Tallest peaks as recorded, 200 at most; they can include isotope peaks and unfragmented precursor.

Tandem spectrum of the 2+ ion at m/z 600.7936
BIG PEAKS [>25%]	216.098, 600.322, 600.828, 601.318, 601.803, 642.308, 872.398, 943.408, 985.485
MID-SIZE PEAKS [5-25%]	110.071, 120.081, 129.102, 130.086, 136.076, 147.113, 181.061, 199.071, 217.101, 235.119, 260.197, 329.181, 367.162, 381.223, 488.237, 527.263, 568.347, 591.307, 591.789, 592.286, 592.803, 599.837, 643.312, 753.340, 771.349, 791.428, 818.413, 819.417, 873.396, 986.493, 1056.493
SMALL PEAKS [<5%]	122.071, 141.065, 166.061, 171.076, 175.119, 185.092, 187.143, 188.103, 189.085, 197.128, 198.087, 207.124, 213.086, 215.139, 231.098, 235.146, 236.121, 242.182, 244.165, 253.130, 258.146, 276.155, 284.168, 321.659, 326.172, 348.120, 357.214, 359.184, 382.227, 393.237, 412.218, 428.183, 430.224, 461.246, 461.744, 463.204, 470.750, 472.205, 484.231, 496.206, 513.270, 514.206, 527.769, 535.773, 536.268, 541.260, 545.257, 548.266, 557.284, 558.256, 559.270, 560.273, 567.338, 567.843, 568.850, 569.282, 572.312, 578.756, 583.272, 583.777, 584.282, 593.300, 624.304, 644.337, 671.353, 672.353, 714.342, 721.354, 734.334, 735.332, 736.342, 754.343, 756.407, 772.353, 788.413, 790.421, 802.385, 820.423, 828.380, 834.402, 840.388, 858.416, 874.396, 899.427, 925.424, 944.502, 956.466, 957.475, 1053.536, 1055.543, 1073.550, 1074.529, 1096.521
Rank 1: SQITEPGPDEK
P(correct): 0.99
Mods: none
Formula: C50H81N13O21
Mass error: +4.7 ppm
Intensity explained: 44%
Backbone bonds with an ion: 8 of 10
Protein: Protein IMPACT (Impact, Q5GFD9)
Location: 117-127
Organism: Rattus norvegicus
Precursor neutral mass: 1199.573 Da
Order taken from the database: S1-Q2, P8-D9
Fragment matches: y1-H2O = 129.102 | y1-NH3 = 130.086 | y1 = 147.113 | int. PD-CO = 185.092 | int. IT-CO = 187.143 | a2 = 188.103 | int. IT-H2O = 197.128 | b2-H2O = 198.087 | b2-NH3 = 199.071 | int. PD = 213.086 | int. IT = 215.139 | b2 = 216.098 | b2 isotope = 217.101 | int. TE = 231.098 | y2-H2O = 258.146 | y2 = 276.155 | y6++ = 321.659 | b3 = 329.181 | int. PGPD = 367.162 | b4-H2O = 412.218 | b4 = 430.224 | y4 = 488.237 | int. PGPDE = 496.206 | b5-H2O = 541.260 | y5 = 545.257 | y10-H2O++ = 548.266 | b5 = 559.270 | b5 isotope = 560.273 | p-H2O++ = 591.789 | p-H2O++ isotope = 592.286 | y6-H2O = 624.304 | y6 = 642.308 | y6 isotope = 643.312 | y7-H2O = 753.340 | y7-H2O isotope = 754.343 | y7 = 771.349 | y7 isotope = 772.353 | y8 = 872.398 | y8 isotope = 873.396 | y8 2nd isotope = 874.396 | b9 = 925.424 | y9 = 985.485 | y9 isotope = 986.493 | y10-NH3 = 1096.521

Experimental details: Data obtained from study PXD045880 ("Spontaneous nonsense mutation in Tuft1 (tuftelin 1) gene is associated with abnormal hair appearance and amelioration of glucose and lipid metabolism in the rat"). The sample under study is from Rattus norvegicus. Experimental condition: strain: BXH6 recombinant inbred; material: liver; genotype: Tuft1 nonsense mutant. Protein digestion was performed with trypsin. The measurements used Orbitrap Exploris 480 as the mass spectrometer and HCD for fragmentation.